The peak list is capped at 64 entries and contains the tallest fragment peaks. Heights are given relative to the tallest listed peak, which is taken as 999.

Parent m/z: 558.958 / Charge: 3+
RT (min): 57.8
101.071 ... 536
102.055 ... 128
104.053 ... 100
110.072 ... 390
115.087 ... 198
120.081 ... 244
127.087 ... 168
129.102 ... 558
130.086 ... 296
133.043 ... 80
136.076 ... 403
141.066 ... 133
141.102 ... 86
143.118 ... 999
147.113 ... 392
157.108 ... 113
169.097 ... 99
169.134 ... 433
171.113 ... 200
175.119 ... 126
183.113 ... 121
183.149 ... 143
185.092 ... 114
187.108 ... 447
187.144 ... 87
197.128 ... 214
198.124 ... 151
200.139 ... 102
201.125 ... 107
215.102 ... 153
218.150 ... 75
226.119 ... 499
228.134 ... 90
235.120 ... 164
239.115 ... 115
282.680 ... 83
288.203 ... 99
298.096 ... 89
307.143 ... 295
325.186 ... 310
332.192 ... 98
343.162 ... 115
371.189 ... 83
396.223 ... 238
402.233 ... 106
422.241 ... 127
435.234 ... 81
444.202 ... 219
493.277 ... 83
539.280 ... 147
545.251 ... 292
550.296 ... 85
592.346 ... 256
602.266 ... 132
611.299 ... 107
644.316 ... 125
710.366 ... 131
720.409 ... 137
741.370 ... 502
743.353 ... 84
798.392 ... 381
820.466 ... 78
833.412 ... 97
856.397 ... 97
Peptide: (cam)-LPQPVQVDPVTHC(cam)K
Match probability: 0.90
Also possible: none
Mods: carbamidomethylation on the N-terminus and carbamidomethylation on C13
Formula: C73H119N21O22S
Calculated mass: 1673.8559 Da
Taxon: Mus musculus
Residues the ladder does not order: P2-Q3
Interpreted peaks: {"a1": 143.12, "y1-H2O": 129.10, "Q immonium": 101.07, "y6": 741.37, "y1": 147.11, "H immonium": 110.07, "int(QPV)": 325.19, "y1-NH3": 130.09, "y2": 307.14, "y4": 545.25, "b5": 592.35, "b3": 396.22, "y3": 444.20, "b1": 171.11, "int(PVQVD)": 539.28, "b6": 720.41, "int(PQPV)": 422.24, "y5": 644.32, "int(QVD)": 343.16, "y7": 856.40, "int(PQPVQ)": 550.30, "y6^2": 371.19, "b4": 493.28, "int(PVTH)": 435.23, "C(cam) immonium": 133.04}

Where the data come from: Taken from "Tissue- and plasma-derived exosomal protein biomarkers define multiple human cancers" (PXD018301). Species listed for the study: Homo sapiens and Mus musculus. Conditions of this sample: strain: Pan02 (pancreatic cancer cell line); material: exosomes from cell culture supernatant; extract: sequential ultracentrifugation, tryptic digest. Protease for the digest: trypsin. The experiment used HCD for fragmentation.